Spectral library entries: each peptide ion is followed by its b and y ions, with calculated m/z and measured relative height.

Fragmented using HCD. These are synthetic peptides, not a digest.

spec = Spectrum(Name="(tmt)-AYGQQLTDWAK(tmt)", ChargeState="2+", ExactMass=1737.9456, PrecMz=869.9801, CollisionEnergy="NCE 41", mzs=[301.207, 376.276, 633.392, 649.351, 464.271, 777.409, 447.313, 521.292, 1106.568, 748.419, 849.467, 890.493, 962.551, 991.541, 1275.689, 1292.647, 1438.753], intensities=[100, 68, 54, 49, 44, 44, 42, 36, 22, 13, 13, 10, 6, 5, 2, 2, 1], label=["b1", "y1", "y3", "b4", "b2", "b5", "y2", "b3", "b8", "y4", "y5", "b6", "y6", "b7", "y9", "b9", "y10"])

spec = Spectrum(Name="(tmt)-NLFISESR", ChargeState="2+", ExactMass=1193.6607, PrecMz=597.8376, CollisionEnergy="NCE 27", mzs=[262.151, 933.524, 604.366, 175.119, 344.213, 457.297, 717.450, 738.378, 804.482, 851.462, 591.310, 1020.556, 478.226], intensities=[100, 30, 18, 16, 14, 13, 13, 6, 6, 6, 5, 4, 3], label=["y2", "b6", "b3", "y1", "b1", "b2", "b4", "y6", "b5", "y7", "y5", "b7", "y4"])

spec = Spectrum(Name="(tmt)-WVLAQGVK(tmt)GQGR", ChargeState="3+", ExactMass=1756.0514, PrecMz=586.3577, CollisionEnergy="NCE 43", mzs=[416.250, 515.318, 628.402, 699.439, 175.119, 671.412, 621.878, 417.220, 565.336, 930.568, 1129.664, 884.519, 1242.748, 232.140, 774.478, 360.199, 827.498, 465.788, 1058.627, 670.926, 791.977, 1341.816, 529.817, 387.743, 983.588, 437.277, 873.547, 763.466], intensities=[100, 95, 58, 38, 36, 30, 24, 20, 16, 16, 16, 15, 14, 13, 13, 11, 10, 9, 8, 7, 7, 7, 6, 5, 5, 3, 3, 2], label=["b1", "b2", "b3", "b4", "y1", "y11²⁺", "y10²⁺", "y4", "y9²⁺", "y7", "y9", "b6", "y10", "y2", "y5", "y3", "b5", "y7²⁺", "y8", "b8²⁺", "b11²⁺", "y11", "y8²⁺", "y5²⁺", "b7", "y6²⁺", "y6", "b10²⁺"])

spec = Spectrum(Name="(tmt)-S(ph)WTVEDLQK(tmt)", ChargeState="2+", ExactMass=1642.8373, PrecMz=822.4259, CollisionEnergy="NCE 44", mzs=[376.276, 617.418, 504.334, 397.169, 732.445, 861.488, 1061.604, 960.556], intensities=[100, 54, 40, 25, 14, 13, 7, 5], label=["y1", "y3", "y2", "b1", "y4", "y5", "y7", "y6"])

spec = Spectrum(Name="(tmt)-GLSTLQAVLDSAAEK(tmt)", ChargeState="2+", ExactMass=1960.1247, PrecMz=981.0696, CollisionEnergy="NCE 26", mzs=[734.425, 1227.715, 962.536, 376.276, 999.604, 829.498, 1132.641, 849.452, 900.535, 1260.700, 701.440, 1061.604, 1112.688, 400.276, 505.318, 576.355, 1585.864, 487.308, 1373.784, 588.355, 1561.864, 647.393, 1456.821, 1385.784, 1314.747, 287.192], intensities=[100, 72, 52, 51, 51, 39, 39, 38, 38, 34, 32, 29, 26, 20, 19, 19, 19, 16, 16, 15, 13, 12, 12, 11, 9, 4], label=["y5", "b10", "y7", "y1", "b8", "b6", "y9", "y6", "b7", "y10", "b5", "y8", "b9", "b2", "y2", "y3", "b14", "b3", "y11", "b4", "y13", "y4", "b13", "b12", "b11", "b1"])

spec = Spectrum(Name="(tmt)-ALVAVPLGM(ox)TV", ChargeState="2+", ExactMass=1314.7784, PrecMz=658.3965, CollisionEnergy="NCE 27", mzs=[683.465, 633.328, 584.397, 893.602, 219.134, 950.624, 513.360, 1097.659, 366.169, 423.191, 414.291, 732.396], intensities=[100, 39, 18, 15, 11, 7, 5, 5, 4, 3, 2, 2], label=["b5", "y6", "b4", "b7", "y2", "b8", "b3", "b9", "y3", "y4", "b2", "y7"])

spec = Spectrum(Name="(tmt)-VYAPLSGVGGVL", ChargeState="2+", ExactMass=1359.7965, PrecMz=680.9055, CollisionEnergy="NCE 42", mzs=[563.339, 917.529, 492.302, 329.239, 773.476, 860.508, 231.170, 660.392, 132.102, 1073.619, 1130.641, 1016.598], intensities=[100, 36, 34, 20, 17, 10, 5, 5, 3, 3, 3, 2], label=["b3", "b7", "b2", "b1", "b5", "b6", "y2", "b4", "y1", "b9", "b10", "b8"])